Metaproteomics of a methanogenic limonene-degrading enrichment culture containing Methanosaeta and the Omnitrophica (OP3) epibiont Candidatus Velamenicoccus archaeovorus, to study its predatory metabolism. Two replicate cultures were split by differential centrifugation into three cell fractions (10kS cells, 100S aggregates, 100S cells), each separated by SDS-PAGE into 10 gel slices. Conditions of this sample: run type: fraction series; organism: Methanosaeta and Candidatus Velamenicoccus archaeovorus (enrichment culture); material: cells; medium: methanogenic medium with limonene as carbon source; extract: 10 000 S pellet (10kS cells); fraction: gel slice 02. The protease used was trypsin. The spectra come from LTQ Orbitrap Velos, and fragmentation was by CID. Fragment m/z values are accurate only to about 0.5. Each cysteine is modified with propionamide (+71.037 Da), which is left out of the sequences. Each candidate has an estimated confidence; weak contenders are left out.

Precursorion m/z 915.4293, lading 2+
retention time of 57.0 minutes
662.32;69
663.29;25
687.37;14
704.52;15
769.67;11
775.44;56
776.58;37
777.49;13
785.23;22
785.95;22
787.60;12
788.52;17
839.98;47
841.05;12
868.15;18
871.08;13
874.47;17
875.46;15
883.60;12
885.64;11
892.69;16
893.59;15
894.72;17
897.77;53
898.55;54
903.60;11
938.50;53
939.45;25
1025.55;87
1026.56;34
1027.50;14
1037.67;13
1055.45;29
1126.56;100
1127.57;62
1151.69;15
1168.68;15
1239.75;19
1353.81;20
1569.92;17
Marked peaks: y5+ (662.32); y6+ +I (775.44); y7+ +Y (938.50); y8+ +S (1025.55); y9+ +T (1126.56); y10+ +L (1239.75); y11+ +N (1353.81); y13+ +SE (1569.92); b6+ (704.52); b8+ +TS (892.69); b9+ +Y (1055.45); b10+ +I (1168.68); b6-NH3+ (687.37); b7-H2O+ (787.60); b7-NH3+ (788.52); b8-H2O+ (874.47); b9-H2O+ (1037.67); b10-NH3+ (1151.69); y5+ isotope (663.29); y7+ isotope (939.45); y8+ isotope (1026.56); y9+ isotope (1127.57)
Proposed peptide: FISENLTSYINEDER 99%
Chemical formula: C79H120N20O30; Calculated mass: 1828.8479 Da; Explained intensity: 65%; Measured neutral mass: 1828.844 Da